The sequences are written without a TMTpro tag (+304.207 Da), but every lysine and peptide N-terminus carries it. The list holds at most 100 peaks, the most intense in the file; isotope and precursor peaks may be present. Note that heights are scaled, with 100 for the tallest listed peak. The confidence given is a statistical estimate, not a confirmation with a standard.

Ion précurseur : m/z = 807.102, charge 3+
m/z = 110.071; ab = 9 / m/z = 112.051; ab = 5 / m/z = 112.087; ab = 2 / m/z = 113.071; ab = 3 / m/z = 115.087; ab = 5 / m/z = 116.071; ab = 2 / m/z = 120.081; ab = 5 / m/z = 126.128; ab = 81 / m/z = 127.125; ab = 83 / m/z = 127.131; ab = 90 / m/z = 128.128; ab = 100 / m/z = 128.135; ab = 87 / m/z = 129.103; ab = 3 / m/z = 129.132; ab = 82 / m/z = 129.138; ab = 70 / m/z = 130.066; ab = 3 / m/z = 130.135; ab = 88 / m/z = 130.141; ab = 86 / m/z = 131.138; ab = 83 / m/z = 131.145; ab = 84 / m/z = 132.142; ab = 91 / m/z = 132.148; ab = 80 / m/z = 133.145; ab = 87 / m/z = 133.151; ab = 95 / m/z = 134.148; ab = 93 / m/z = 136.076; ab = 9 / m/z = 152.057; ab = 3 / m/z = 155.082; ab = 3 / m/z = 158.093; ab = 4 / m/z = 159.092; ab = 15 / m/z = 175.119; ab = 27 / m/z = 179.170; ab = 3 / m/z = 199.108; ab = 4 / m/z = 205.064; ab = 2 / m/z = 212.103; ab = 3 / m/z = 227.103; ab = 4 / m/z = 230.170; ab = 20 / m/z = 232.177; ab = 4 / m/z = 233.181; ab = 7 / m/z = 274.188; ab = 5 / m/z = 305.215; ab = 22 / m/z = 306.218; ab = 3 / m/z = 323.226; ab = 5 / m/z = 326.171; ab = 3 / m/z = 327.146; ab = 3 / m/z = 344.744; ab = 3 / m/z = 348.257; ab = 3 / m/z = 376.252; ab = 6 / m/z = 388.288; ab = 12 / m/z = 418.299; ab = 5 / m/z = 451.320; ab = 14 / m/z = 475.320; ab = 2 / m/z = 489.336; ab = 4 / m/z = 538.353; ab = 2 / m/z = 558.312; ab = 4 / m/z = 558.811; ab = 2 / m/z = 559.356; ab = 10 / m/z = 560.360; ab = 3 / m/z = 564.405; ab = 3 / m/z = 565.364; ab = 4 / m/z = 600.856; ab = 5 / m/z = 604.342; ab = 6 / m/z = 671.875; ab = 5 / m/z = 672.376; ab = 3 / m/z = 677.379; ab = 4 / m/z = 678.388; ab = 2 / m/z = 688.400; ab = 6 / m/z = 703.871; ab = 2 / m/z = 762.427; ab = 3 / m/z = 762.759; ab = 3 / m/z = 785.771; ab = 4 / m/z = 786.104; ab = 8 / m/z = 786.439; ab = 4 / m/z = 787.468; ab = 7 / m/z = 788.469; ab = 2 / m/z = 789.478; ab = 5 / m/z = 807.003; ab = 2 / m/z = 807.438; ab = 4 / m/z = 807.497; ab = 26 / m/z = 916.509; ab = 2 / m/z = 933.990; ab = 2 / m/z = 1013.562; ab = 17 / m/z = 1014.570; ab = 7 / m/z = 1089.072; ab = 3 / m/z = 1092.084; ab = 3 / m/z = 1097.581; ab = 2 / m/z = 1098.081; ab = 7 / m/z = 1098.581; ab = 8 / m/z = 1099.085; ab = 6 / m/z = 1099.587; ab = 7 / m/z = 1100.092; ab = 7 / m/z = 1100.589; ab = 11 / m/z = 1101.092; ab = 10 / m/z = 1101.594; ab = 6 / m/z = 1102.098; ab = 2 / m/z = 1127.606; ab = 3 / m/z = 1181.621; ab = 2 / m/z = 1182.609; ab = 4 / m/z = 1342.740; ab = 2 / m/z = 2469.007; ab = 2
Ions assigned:
| m/z | ion |
|---|---|
| 175.119 | y1 +R |
| 559.356 | y5 |
| 688.400 | y6 +E |
| 787.468 | y7 +V |
| 916.509 | y8 +E |
| 1013.562 | y9 +P |
| 1127.606 | y10 +N |
| 376.252 | b1 +A |
| 489.336 | b2 +I |
| 323.226 | b3^2 +R |
| 703.871 | b10^2 |
| 158.093 | y1-NH3 |
| 1342.740 | b10-CH4SO |
| 348.257 | a1 |
| 785.771 | precursor-CH4SO^3 |
| 326.171 | internal-PEV |
| 112.087 | immonium R-NH3 |
| 305.215 | cleaved tag |
| 126.128 | reporter |
| 127.125 | reporter |
| 127.131 | reporter |
| 128.128 | reporter |
| 128.135 | reporter |
| 129.132 | reporter |
| 129.138 | reporter |
| 130.135 | reporter |
| 130.141 | reporter |
| 131.138 | reporter |
| 131.145 | reporter |
| 132.142 | reporter |
| 132.148 | reporter |
| 133.145 | reporter |
| 133.151 | reporter |
| 134.148 | reporter |
| 306.218 | cleaved tag 13C |
| 560.360 | y5 13C |
| 786.104 | precursor-CH4SO^3 13C |
| 786.439 | precursor-CH4SO^3 13C2 |
| 788.469 | y7 13C |
| 1014.570 | y9 13C |
Potential peptides:
1. AIRESGM(ox)NLNPEVEGTLIR (confidence 99%)
Modifications: oxidation on M7
Intensity explained: 83%
Backbone bonds with an ion: 10 of 18
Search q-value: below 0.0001
From protein: Ribosome-recycling factor, mitochondrial (MRRF, Q96E11)
Location: 161-179
Taxon: Homo sapiens
Precursor neutral mass: 2418.284 Da

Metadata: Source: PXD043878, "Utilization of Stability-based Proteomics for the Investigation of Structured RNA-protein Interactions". Sample organism: Homo sapiens. The sample: strain: LNCaP; material: nuclear lysate. Cleavage enzyme: trypsin. Instrument: Orbitrap Exploris 480, HCD.